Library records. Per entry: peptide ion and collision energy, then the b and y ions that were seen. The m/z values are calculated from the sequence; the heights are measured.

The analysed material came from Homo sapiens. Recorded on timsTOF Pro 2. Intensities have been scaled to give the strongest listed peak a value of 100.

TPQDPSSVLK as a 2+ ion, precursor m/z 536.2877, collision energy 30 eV
260.1969	15	y2
327.1663	18	b3
359.2653	29	y3
442.1932	44	b4
446.2973	68	y4
533.3293	16	y5
539.2460	8	b5
626.2780	24	b6
630.3821	100	y6
745.4091	51	y7
812.3785	7	b8
873.4677	55	y8
925.4625	10	b9
970.5204	34	y9

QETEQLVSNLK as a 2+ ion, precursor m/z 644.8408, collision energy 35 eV
359.1561	19	b3
461.2718	81	y4
488.1987	44	b4
560.3402	100	y5
616.2573	46	b5
673.4243	19	y6
801.4828	44	y7
828.4098	33	b7
1031.5731	70	y9

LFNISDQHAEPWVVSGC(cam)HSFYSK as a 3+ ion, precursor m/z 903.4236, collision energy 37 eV
261.1598	62	b2
375.2027	55	b3
397.2082	100	y3
488.2867	34	b4
493.2134	34	y8 2+
536.7295	59	y9 2+
544.2766	36	y4
578.2751	73	b10 2+
586.2637	51	y10 2+
626.8015	75	b11 2+
631.3086	36	y5
690.3457	74	b6
719.8411	58	b12 2+
769.3754	67	b13 2+
818.4043	15	b7
877.4037	14	y15 2+
945.9332	19	y16 2+
1072.4517	15	y9
1110.9919	38	y19 2+
1171.5200	14	y10
1224.5555	56	y21 2+

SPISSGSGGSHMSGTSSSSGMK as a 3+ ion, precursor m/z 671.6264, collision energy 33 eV
278.1533	50	y2
298.1761	23	b3
385.2082	65	b4
472.2402	27	b5
477.7174	73	b11 2+
509.2388	11	y5
530.2259	50	y11 2+
543.2377	66	b12 2+
586.7537	52	b13 2+
598.7554	11	y12 2+
616.2937	28	b7
665.7883	47	b15 2+
670.7821	84	y14 2+
673.3151	61	b8
683.3029	40	y7
742.8088	42	y16 2+
771.3196	83	y17 2+
814.8356	70	y18 2+
817.3687	52	b10
841.3720	12	y9
858.3516	73	y19 2+
868.3630	49	b20 2+
914.8936	100	y20 2+
928.4041	50	y10
933.8833	42	b21 2+
1059.4446	26	y11

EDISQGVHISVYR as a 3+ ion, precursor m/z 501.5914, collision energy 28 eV
245.0768	14	b2
338.1823	28	y2
387.7165	69	y6 2+
437.2507	35	y3
445.1929	22	b4
465.7614	60	y8 2+
524.2827	100	y4
529.7907	13	y9 2+
573.3067	89	y10 2+
629.8488	30	y11 2+
637.3668	73	y5
687.3622	35	y12 2+
729.3414	13	b7
774.4257	59	y6
873.4941	13	y7
930.5156	6	y8
1058.5741	27	y9

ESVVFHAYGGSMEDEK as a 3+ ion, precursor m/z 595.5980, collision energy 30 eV
276.1554	56	y2
316.1503	28	b3
350.1767	65	b6 2+
391.1823	28	y3
398.1631	28	y7 2+
467.2269	59	b8 2+
508.2055	75	y9 2+
520.2249	54	y4
612.2535	57	y11 2+
633.2846	11	b12 2+
651.2654	34	y5
685.7877	97	y12 2+
735.3219	100	y13 2+
738.2974	42	y6
770.3832	21	b7
784.8561	77	y14 2+
795.3189	49	y7
828.3721	42	y15 2+
852.3404	34	y8
1015.4037	10	y9
1086.4408	23	y10
1223.4998	24	y11

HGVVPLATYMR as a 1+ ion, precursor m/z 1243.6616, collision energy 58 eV
294.1561	22	b3
393.2245	100	b4
490.2773	82	b5
603.3613	22	b6
674.3984	24	b7
851.4444	94	y7

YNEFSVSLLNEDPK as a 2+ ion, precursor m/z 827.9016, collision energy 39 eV
244.1656	51	y2
278.1135	37	b2
359.1925	40	y3
407.1561	91	b3
554.2245	32	b4
602.2780	74	y5
641.2566	60	b5
715.3621	37	y6
827.3570	100	b7
828.4462	57	y7
915.4782	84	y8
1101.5786	69	y10
1248.6471	31	y11

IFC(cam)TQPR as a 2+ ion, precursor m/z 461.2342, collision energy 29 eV
261.1598	92	b2
272.1717	100	y2
400.2303	74	y3
501.2780	79	y4
661.3086	74	y5
808.3770	16	y6